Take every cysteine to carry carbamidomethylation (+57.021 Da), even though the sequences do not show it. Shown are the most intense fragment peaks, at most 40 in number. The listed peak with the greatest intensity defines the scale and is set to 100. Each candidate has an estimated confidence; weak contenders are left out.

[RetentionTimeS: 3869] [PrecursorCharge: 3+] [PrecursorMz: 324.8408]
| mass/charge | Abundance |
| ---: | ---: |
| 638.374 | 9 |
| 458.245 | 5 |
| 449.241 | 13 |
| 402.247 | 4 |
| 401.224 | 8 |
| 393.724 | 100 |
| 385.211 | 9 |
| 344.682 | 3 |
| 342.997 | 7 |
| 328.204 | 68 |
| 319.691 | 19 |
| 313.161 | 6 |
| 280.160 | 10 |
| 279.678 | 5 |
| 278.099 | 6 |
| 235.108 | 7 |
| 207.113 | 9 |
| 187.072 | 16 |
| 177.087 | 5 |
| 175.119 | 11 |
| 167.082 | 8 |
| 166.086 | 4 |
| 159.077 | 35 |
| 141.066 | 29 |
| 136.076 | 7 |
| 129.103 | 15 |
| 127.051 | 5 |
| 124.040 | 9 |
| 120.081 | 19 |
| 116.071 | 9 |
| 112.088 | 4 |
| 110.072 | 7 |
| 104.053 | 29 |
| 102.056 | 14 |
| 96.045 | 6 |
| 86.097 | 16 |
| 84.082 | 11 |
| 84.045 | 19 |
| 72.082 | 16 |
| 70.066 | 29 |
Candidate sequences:
#1 GEMPRNLR: 99%
Chemical formula: C39H69N15O12S
Theoretical neutral mass: 971.4971 Da
Precursor error: +3.6 ppm
Cleavages seen: 6 of 7
Protein match: Squalene monooxygenase (SQLE, Q14534)
Species: Homo sapiens
Precursor neutral mass: 971.501 Da
Residues whose order the peaks leave open: N6-L7
Fragment annotation: 393.724 y6^2, 328.204 y5^2, 159.077 a2, 70.066 imm. P, 104.053 imm. M, 84.045 imm. E-H2O, 319.691 y5-NH3^2, 86.097 imm. L/I, 187.072 b2, 102.056 imm. E, 449.241 y7-H2O^2, 175.119 y1, 385.211 y6-NH3^2, 638.374 y5-NH3, 458.245 y7^2, 279.678 y4^2, 402.247 y3, 112.088 imm. R-NH3

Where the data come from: The sample was sourced from Homo sapiens. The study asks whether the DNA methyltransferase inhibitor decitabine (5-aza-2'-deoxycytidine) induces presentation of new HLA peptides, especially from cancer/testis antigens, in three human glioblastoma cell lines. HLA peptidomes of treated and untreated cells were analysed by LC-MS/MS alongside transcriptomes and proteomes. Sample conditions: material: glioblastoma cell line cells. Fragmentation was carried out by HCD.